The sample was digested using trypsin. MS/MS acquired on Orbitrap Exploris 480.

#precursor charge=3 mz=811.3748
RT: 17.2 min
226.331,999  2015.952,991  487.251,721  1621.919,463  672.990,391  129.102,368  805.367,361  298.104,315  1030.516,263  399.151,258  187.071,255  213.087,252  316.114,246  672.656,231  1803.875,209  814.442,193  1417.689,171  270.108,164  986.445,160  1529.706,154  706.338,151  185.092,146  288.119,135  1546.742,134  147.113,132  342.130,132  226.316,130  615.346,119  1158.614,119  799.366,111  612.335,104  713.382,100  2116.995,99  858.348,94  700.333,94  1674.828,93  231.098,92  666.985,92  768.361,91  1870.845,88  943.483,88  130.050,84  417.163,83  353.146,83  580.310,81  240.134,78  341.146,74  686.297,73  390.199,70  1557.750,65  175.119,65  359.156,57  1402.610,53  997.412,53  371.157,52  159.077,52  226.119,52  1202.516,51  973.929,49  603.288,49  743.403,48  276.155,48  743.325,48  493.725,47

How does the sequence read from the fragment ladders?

Precursor: m/z 811.3748; charge: 3+; neutral mass: 2431.103 Da.

Beginning at water plus a proton (19.018), read the y ions from the C-terminus:
y1 147.113: +128.095 = K
y2 276.155: +129.042 = E
y3 390.199: +114.044 = N
y4 487.251: +97.052 = P
y5 615.346: +128.095 = K
y6 743.403: +128.057 = Q
y7 814.442: +71.039 = A
y8 943.483: +129.041 = E
y9 1030.516: +87.033 = S
y10 1158.614: +128.098 = K
y? 1417.689: +259.075 = a stretch that the mass alone does not identify
y? 1546.742: +129.053 = E
y? 1674.828: +128.086 = K
y? 1803.875: +129.047 = E
y? 2015.952: +212.077 = a gap (could be D + P, in either order)
y? 2116.995: +101.043 = T
From the end of the y ladder to the whole peptide (MH+): 315.11 = a gap (could be E + W, in either order)

The b series is read from the N-terminus and starts from a proton (1.007):
b? 187.071: +186.064 = a gap (could be W, or A + D, or E + G, in either order)
b? 316.114: +129.043 = E
b? 417.163: +101.049 = T
b? 1402.610: +985.447 = a stretch that the mass alone does not identify

These steps get as far as <186.064>ET<212.077>EKE<259.075>KSEAQKPNEK, leaving the gaps open.

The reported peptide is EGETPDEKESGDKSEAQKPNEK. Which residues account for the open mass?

186.064 Da is EG, whose residues add up to 186.064.
212.077 Da is PD, whose residues add up to 212.080.
259.075 Da is SGD, whose residues add up to 259.080.
Its calculated mass is 2431.099 Da, and the precursor gives 2431.103.

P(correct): 0.99
Fragment annotation: y1-H2O (129.102); y1 (147.113); a2 (159.077); internal PD-CO (185.092); b2 (187.071); internal PD (213.087); internal ET (231.098); y2 (276.155); a3 (288.119); b3-H2O (298.104); b3 (316.114); internal PNE (341.146); internal PDE (342.130); y3 (390.199); b4-H2O (399.151); b4 (417.163); y4 (487.251); y5 (615.346); internal PDEKES (686.297); y19+++ (706.338); y6 (743.403); y21+++ (768.361); precursor-H2O+++ (805.367); y7 (814.442); y8 (943.483); b9-H2O (997.412); y9 (1030.516); y10 (1158.614); b13 (1402.610); y13 (1417.689); y14-NH3 (1529.706); y14 (1546.742); y15 (1674.828); y16 (1803.875); y18 (2015.952); y19 (2116.995)